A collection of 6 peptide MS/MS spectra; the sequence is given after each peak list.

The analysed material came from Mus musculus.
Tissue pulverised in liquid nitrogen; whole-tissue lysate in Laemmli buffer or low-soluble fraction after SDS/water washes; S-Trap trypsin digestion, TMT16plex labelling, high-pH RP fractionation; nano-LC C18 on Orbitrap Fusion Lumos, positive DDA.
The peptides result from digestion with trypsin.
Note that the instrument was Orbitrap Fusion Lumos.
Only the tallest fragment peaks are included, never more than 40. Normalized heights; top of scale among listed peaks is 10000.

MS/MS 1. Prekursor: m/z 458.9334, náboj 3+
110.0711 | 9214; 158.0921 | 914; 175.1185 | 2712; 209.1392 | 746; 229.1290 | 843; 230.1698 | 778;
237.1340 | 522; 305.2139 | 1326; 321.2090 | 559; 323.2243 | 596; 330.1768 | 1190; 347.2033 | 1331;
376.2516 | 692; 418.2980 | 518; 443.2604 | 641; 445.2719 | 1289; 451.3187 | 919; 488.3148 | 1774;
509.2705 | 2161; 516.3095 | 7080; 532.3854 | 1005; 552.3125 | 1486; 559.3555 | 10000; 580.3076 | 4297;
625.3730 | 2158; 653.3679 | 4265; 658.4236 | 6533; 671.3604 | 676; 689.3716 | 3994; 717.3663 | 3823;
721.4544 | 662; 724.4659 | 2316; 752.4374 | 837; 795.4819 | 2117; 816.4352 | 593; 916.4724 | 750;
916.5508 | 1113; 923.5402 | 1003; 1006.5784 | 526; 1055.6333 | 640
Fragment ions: 175.1185 -> y1+ +R | 347.2033 -> y3+ +TA | 559.3555 -> y5+ +VL | 658.4236 -> y6+ +V | 795.4819 -> y7+ +H | 923.5402 -> y9+ +GA | 509.2705 -> b2+ +[+304.2071]-M[+15.9949]G | 580.3076 -> b3+ +A | 717.3663 -> b4+ +H | 816.4352 -> b5+ +V | 158.0921 -> y1-NH3+ | 229.1290 -> y2-NH3+ | 330.1768 -> y3-NH3+ | 443.2604 -> y4-NH3+ | 445.2719 -> b2-CH4SO+ | 516.3095 -> b3-CH4SO+ | 653.3679 -> b4-CH4SO+ | 752.4374 -> b5-CH4SO+ | 552.3125 -> a3+ | 689.3716 -> a4+ | 209.1392 -> HV-CO internal | 237.1340 -> HV internal | 110.0711 -> H immonium | 305.2139 -> tag ion
Candidates, best first:
  [+304.2071]-M[+15.9949]GAHVVLTAR (confidence 99%)
Backbone bonds with an ion: 7 of 9; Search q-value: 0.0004

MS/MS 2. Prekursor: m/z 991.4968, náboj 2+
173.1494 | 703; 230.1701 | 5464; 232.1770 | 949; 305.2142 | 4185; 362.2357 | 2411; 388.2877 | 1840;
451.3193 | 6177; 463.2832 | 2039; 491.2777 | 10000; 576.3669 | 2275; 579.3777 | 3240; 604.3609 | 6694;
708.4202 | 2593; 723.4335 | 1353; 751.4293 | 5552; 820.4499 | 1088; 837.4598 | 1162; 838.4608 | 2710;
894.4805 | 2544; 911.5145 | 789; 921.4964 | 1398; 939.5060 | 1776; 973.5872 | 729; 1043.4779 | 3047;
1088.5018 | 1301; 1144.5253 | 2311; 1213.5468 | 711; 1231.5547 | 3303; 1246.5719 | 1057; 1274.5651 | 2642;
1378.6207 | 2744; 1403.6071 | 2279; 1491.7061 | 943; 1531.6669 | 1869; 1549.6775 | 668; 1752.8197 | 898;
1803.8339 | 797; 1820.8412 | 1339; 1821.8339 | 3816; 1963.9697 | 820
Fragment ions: 451.3193 -> y1+ +K[+304.2071] | 579.3777 -> y2+ +Q | 708.4202 -> y3+ +E | 837.4598 -> y4+ +E | 894.4805 -> y5+ +G | 1043.4779 -> y6+ +C[+45.9877] | 1144.5253 -> y7+ +T | 1231.5547 -> y8+ +S | 1378.6207 -> y9+ +F | 1491.7061 -> y10+ +I | 362.2357 -> b1+ +[+304.2071]-G | 491.2777 -> b2+ +E | 604.3609 -> b3+ +I | 751.4293 -> b4+ +F | 838.4608 -> b5+ +S | 939.5060 -> b6+ +T | 1088.5018 -> b7+ +C[+45.9877] | 1274.5651 -> b9+ +GE | 1403.6071 -> b10+ +E | 1531.6669 -> b11+ +Q | 1213.5468 -> y8-H2O+ | 820.4499 -> b5-H2O+ | 921.4964 -> b6-H2O+ | 463.2832 -> a2+ | 576.3669 -> a3+ | 723.4335 -> a4+ | 911.5145 -> a6+ | 1246.5719 -> a9+ | 305.2142 -> tag ion
Candidates, best first:
  [+304.2071]-GEIFSTC[+45.9877]GEEQK[+304.2071] (confidence 90%)

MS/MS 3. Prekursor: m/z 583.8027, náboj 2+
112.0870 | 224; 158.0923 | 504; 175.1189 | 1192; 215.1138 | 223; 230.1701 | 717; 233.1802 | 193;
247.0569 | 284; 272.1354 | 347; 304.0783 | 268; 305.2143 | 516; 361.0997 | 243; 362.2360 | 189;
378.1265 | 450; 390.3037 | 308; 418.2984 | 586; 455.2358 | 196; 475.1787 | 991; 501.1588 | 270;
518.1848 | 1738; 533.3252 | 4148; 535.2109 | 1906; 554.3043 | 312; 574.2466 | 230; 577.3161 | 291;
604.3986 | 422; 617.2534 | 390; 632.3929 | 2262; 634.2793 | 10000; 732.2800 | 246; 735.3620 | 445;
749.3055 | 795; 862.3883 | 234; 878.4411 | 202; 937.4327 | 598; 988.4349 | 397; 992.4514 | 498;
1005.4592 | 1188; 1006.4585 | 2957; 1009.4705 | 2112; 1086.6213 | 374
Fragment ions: 175.1189 -> y1+ +R | 535.2109 -> y5+ | 634.2793 -> y6+ +V | 749.3055 -> y7+ +D | 418.2984 -> b1+ +[+304.2071]-L | 533.3252 -> b2+ +D | 632.3929 -> b3+ +V | 878.4411 -> b5+ +PC[+45.9877] | 158.0923 -> y1-NH3+ | 215.1138 -> y2-NH3+ | 272.1354 -> y3-NH3+ | 518.1848 -> y5-NH3+ | 617.2534 -> y6-NH3+ | 732.2800 -> y7-NH3+ | 390.3037 -> a1+ | 604.3986 -> a3+ | 247.0569 -> PC[+45.9877] internal | 304.0783 -> PC[+45.9877]G internal | 361.0997 -> PC[+45.9877]GG internal | 112.0870 -> R-NH3 immonium | 305.2143 -> tag ion
Candidates, best first:
  [+304.2071]-LDVPC[+45.9877]GGR (confidence 90%)

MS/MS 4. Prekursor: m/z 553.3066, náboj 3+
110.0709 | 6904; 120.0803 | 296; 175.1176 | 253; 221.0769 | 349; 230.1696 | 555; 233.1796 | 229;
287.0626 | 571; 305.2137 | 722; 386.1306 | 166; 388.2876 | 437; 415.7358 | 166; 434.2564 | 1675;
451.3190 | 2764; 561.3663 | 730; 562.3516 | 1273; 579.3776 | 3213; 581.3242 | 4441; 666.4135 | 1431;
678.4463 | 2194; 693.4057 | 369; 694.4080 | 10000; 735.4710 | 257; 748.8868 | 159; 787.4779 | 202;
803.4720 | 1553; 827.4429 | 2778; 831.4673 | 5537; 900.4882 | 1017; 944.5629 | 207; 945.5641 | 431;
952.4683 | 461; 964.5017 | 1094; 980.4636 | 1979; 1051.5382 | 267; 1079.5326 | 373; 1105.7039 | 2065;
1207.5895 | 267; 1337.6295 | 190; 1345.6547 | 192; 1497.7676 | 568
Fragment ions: 451.3190 -> y1+ +K[+304.2071] | 579.3776 -> y2+ +Q | 678.4463 -> y3+ +V | 827.4429 -> y4+ +C[+45.9877] | 964.5017 -> y5+ +H | 434.2564 -> b1+ +[+304.2071]-E | 581.3242 -> b2+ +F | 694.4080 -> b3+ +L | 831.4673 -> b4+ +H | 980.4636 -> b5+ +C[+45.9877] | 1079.5326 -> b6+ +V | 1207.5895 -> b7+ +Q | 561.3663 -> y2-H2O+ | 562.3516 -> y2-NH3+ | 666.4135 -> a3+ | 803.4720 -> a4+ | 952.4683 -> a5+ | 1051.5382 -> a6+ | 287.0626 -> HC[+45.9877] internal | 386.1306 -> HC[+45.9877]V internal | 110.0709 -> H immonium | 120.0803 -> F immonium | 305.2137 -> tag ion
Candidates, best first:
  [+304.2071]-EFLHC[+45.9877]VQK[+304.2071] (confidence 90%)

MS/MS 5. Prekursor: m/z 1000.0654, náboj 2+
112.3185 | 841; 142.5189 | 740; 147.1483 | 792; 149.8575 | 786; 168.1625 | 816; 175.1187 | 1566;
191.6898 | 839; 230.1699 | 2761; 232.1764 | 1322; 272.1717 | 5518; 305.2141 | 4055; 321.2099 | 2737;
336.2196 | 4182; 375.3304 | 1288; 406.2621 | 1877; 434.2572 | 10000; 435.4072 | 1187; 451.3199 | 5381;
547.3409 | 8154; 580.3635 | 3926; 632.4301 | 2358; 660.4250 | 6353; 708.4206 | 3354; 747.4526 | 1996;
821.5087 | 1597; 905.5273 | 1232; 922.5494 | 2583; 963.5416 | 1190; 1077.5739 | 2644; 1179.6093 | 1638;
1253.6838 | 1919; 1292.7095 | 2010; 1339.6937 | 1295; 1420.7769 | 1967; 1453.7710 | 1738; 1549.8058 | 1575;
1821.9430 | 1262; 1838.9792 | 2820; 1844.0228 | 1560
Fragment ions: 451.3199 -> y1+ +K[+304.2071] | 580.3635 -> y2+ +E | 708.4206 -> y3+ +Q | 821.5087 -> y4+ +L | 922.5494 -> y5+ +T | 1339.6937 -> y9+ | 434.2572 -> b1+ +[+304.2071]-E | 547.3409 -> b2+ +L | 660.4250 -> b3+ +I | 747.4526 -> b4+ +S | 1077.5739 -> b7+ +SQD | 905.5273 -> y5-NH3+ | 406.2621 -> a1+ | 632.4301 -> a3+ | 305.2141 -> tag ion
Candidates, best first:
  [+304.2071]-ELISSQDTLQEK[+304.2071] (confidence 99%)
Backbone bonds with an ion: 9 of 11; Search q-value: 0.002

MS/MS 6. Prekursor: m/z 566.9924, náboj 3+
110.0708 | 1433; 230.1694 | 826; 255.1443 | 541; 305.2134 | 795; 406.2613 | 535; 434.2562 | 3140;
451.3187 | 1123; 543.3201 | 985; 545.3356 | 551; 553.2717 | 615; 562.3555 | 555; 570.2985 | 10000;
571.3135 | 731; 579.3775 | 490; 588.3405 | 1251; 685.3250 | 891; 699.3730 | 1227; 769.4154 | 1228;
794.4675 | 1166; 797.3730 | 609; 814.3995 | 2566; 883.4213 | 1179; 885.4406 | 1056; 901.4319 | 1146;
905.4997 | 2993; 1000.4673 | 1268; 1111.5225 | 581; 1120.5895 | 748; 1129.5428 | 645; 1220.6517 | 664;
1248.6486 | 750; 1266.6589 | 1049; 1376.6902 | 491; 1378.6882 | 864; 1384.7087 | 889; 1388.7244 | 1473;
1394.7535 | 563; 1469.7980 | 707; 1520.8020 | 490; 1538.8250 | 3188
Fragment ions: 451.3187 -> y1+ +K[+304.2071] | 579.3775 -> y2+ +Q | 794.4675 -> y4+ +TN | 406.2613 -> b1+ +[+304.2071]-T | 905.4997 -> b5+ | 1120.5895 -> b7+ +TN | 1248.6486 -> b8+ +Q | 545.3356 -> b2-NH3+ | 1220.6517 -> a8+ | 305.2134 -> tag ion
Candidates, best first:
  [+304.2071]-TRVEDTNQK[+304.2071] (confidence 99%)
Backbone bonds with an ion: 4 of 8; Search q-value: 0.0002